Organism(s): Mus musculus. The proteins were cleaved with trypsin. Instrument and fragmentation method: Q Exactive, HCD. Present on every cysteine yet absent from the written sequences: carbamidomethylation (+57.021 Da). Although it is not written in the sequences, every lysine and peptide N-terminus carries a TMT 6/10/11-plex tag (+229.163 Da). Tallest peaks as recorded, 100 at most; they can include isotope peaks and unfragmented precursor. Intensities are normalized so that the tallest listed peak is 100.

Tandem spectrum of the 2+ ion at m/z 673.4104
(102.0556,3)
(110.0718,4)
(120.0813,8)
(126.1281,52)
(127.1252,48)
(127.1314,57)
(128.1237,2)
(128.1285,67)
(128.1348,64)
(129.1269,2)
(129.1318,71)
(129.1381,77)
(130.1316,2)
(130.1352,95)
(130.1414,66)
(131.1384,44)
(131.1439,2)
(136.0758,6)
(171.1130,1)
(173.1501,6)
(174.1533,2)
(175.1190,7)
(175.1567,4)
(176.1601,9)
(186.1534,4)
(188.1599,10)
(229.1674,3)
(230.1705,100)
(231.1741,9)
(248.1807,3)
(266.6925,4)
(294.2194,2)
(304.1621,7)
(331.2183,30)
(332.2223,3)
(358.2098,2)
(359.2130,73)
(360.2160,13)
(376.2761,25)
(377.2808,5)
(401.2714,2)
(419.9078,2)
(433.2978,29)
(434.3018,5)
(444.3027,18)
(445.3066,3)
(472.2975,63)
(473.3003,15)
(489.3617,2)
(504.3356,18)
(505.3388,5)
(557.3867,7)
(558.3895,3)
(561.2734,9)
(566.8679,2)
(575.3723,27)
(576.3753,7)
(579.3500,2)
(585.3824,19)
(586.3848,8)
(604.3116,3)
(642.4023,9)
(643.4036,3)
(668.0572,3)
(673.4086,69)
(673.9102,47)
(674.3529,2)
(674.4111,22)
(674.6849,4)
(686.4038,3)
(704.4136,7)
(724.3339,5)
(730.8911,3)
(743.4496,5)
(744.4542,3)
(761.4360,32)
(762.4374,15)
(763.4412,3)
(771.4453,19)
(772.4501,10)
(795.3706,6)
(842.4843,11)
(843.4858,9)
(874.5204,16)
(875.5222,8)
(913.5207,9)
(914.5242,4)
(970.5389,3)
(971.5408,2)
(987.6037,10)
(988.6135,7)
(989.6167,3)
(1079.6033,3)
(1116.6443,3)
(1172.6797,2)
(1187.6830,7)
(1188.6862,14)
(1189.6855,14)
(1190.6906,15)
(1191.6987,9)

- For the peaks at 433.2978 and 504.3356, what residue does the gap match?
  For a gap of 71.0378, the match is alanine (A), with residue mass 71.0371.

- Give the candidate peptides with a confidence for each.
  ELIGEAAGK (confident)

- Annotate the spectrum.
  y_1 = 376.2761, y_2 = 433.2978, y_3 = 504.3356, y_4 = 575.3723, y_5 = 704.4136, y_6 = 761.4360, y_7 = 874.5204, y_8 = 987.6037, b_1 = 359.2130, b_2 = 472.2975, b_3 = 585.3824, b_4 = 642.4023, b_5 = 771.4453, b_6 = 842.4843, b_7 = 913.5207, b_8 = 970.5389, y_5-18 = 686.4038, a_1 = 331.2183, a_2 = 444.3027, a_3 = 557.3867, a_5 = 743.4496, p(2+) = 673.4086, int. IG = 171.1130, immonium E = 102.0556, cleaved tag = 230.1705, reporter = 126.1281, reporter = 127.1252, reporter = 127.1314, reporter = 128.1237, reporter = 128.1285, reporter = 128.1348, reporter = 129.1269, reporter = 129.1318, reporter = 129.1381, reporter = 130.1316, reporter = 130.1352, reporter = 130.1414, reporter = 131.1384, reporter = 131.1439, cleaved tag M+1 = 231.1741, a_1 M+1 = 332.2223, b_1 M+1 = 360.2160, y_1 M+1 = 377.2808, y_2 M+1 = 434.3018, a_2 M+1 = 445.3066, b_2 M+1 = 473.3003, y_3 M+1 = 505.3388, a_3 M+1 = 558.3895, y_4 M+1 = 576.3753, b_3 M+1 = 586.3848, b_4 M+1 = 643.4036, p(2+) M+1 = 673.9102, p(2+) M+2 = 674.4111, a_5 M+1 = 744.4542, y_6 M+1 = 762.4374, y_6 M+2 = 763.4412, b_5 M+1 = 772.4501, b_6 M+1 = 843.4858, y_7 M+1 = 875.5222, b_7 M+1 = 914.5242, b_8 M+1 = 971.5408, y_8 M+1 = 988.6135, y_8 M+2 = 989.6167

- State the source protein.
  Argininosuccinate lyase (Asl, Q91YI0), residues 98 to 106.

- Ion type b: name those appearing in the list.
  b1, b2, b3, b4, b5, b6, b7 and b8.